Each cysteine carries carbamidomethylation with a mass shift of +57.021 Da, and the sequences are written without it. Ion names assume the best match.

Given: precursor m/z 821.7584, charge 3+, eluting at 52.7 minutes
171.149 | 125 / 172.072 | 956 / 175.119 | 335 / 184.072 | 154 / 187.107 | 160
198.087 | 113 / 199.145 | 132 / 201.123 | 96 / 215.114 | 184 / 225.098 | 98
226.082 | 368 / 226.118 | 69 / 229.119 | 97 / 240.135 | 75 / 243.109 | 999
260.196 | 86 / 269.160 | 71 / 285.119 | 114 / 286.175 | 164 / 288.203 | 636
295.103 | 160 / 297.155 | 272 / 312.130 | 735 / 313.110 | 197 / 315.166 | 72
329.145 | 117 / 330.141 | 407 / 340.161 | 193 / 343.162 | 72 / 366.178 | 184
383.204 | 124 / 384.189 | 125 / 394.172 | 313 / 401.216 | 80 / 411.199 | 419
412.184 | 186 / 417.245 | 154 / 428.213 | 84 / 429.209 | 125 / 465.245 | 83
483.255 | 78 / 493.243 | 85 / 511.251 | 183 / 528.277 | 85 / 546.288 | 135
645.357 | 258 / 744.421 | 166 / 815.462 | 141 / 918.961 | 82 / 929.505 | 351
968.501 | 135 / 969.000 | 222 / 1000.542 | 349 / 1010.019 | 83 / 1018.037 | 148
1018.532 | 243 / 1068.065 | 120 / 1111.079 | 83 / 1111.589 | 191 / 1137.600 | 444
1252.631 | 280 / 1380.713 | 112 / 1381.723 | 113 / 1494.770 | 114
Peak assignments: 175.119 is y1 +R; 288.203 is y2 +I; 417.245 is y3 +E; 546.288 is y4 +E; 645.357 is y5 +V; 744.421 is y6 +V; 815.462 is y7 +A; 929.505 is y8 +N; 1000.542 is y9 +A; 1137.600 is y10 +H; 1252.631 is y11 +D; 1380.713 is y12 +K; 1494.770 is y13 +N; 918.961 is y16++ +NDL; 968.501 is y17++ +V; 1018.037 is y18++ +V; 1111.079 is y20++ +SV; 172.072 is b2 +NG; 243.109 is b3 +A; 330.141 is b4 +S; 429.209 is b5 +V; 528.277 is b6 +V; 225.098 is b3-H2O; 226.082 is b3-NH3; 312.130 is b4-H2O; 411.199 is b5-H2O; 412.184 is b5-NH3; 511.251 is b6-NH3; 215.114 is a3; 401.216 is a5; 171.149 is int. VV-CO; 187.107 is int. SV; 199.145 is int. VV; 201.123 is int. DL-CO; 229.119 is int. DL; 286.175 is int. SVV; 315.166 is int. GASV; 329.145 is int. VND; 343.162 is int. NDL; 428.213 is int. VVND; 969.000 is y17++ iso1; 1018.532 is y18++ iso1; 1111.589 is y20++ iso1; 1381.723 is y12 iso1
Best candidate: NGASVVVNDLNKDHANAVVEEIR (confidence 0.99)
Modified residues: none | Molecular formula: C103H171N33O37 | Calculated mass: 2462.2514 Da | Precursor error: +0.8 ppm | Intensity explained: 80% | Bonds covered: 19 of 22 | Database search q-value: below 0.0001 | Measured neutral mass: 2462.253 Da | Order not fixed by the main ion series: N1-G2, N8-L10

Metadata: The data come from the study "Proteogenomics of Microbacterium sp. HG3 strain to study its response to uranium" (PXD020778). This sample is of Microbacterium sp. origin. Recorded for this sample: strain: HG3. Protein cleavage by trypsin. The peptides were measured on Q Exactive HF.